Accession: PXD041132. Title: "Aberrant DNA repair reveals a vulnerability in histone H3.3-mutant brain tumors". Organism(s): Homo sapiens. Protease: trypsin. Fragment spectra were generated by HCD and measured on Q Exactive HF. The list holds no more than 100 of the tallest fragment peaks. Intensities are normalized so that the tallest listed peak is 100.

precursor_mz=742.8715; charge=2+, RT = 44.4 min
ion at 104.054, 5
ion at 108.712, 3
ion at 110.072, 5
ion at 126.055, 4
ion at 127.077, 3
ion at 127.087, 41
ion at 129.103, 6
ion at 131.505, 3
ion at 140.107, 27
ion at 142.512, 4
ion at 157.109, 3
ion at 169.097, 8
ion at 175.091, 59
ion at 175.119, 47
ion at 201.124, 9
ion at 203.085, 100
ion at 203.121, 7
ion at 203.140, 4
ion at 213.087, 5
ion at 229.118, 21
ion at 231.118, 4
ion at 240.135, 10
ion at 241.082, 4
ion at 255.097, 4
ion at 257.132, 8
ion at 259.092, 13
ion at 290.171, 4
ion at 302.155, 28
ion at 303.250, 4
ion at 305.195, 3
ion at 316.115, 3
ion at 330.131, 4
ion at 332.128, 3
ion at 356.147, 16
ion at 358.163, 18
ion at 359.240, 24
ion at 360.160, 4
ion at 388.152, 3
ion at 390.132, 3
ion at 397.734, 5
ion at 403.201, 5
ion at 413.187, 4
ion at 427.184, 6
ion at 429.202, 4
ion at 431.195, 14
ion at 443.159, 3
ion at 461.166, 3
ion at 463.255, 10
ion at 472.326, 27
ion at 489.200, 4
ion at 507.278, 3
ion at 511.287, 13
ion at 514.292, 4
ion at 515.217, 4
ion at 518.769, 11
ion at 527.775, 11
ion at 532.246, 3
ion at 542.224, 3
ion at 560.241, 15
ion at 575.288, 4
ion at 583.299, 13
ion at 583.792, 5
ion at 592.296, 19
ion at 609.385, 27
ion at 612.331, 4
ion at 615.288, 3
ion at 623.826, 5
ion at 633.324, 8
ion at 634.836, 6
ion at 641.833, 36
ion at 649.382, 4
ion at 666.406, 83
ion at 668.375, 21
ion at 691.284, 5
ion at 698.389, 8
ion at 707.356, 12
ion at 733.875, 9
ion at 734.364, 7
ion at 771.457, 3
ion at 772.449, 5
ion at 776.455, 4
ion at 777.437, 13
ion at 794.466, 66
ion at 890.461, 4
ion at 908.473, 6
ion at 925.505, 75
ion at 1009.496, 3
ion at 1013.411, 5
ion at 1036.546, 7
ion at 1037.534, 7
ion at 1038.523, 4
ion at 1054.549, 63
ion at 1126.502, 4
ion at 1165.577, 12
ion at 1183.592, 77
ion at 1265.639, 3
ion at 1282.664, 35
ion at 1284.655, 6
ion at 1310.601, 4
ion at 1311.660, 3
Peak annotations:
175.119,y(1) +R
359.240,y(2) +K(+56.03)
472.326,y(3) +L
609.385,y(4) +H
666.406,y(5) +G
794.466,y(6) +Q
397.734,y(6)++
925.505,y(7) +M
463.255,y(7)++
1054.549,y(8) +E
527.775,y(8)++
1183.592,y(9) +E
592.296,y(9)++
1282.664,y(10) +V
641.833,y(10)++
707.356,y(11)++ +M
203.085,b(2) +AM
302.155,b(3) +V
431.195,b(4) +E
560.241,b(5) +E
691.284,b(6) +M
1013.411,b(9) +QGH
1126.502,b(10) +L
157.109,y(1)-H2O
649.382,y(5)-NH3
777.437,y(6)-NH3
908.473,y(7)-NH3
1036.546,y(8)-H2O
1037.534,y(8)-NH3
518.769,y(8)-H2O++
1165.577,y(9)-H2O
583.299,y(9)-H2O++
583.792,y(9)-NH3++
1265.639,y(10)-NH3
633.324,y(10)-NH3++
413.187,b(4)-H2O
542.224,b(5)-H2O
175.091,a(2)
403.201,a(4)
532.246,a(5)
733.875,p-H2O++
734.364,p-NH3++
201.124,int VE-CO
203.121,int MV-CO
229.118,int VE
231.118,int MV
241.082,int EE-H2O
259.092,int EE
358.163,int VEE
360.160,int MVE
390.132,int EEM
489.200,int MVEE
104.054,Imm-M
110.072,Imm-H
Best candidate: AMVEEMQGHLK(+56.03)R (fairly high, 90%)
Modifications: propionylation on K11
Formula: C62H105N19O19S2
Calculated mass: 1483.7276 Da
Precursor error: +0.6 ppm
Bonds covered: 11 of 11
Protein's organism: Homo sapiens
Neutral mass: 1483.728 Da